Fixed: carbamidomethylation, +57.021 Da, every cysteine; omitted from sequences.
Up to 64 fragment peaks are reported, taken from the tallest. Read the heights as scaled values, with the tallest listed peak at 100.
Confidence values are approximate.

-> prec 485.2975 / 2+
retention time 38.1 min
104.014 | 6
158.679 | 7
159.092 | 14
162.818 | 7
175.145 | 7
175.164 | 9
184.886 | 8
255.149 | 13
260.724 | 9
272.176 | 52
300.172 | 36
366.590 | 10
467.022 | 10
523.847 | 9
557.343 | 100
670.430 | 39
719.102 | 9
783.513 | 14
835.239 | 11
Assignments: 159.092 W immonium, 272.176 a2, 300.172 b2, 557.343 y5, 670.430 y6, 783.513 y7
What it could be:
- WLIPVVSR	75%
- another sequence or form	25%
Measured neutral mass: 968.580 Da

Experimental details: The sample analysed here came from Ferrimicrobium acidiphilum DSM 19497. Experimental condition: strain: DSM 19497; material: cells. The protein sample was treated with trypsin for digestion. Recorded with HCD fragmentation (instrument: Orbitrap Fusion).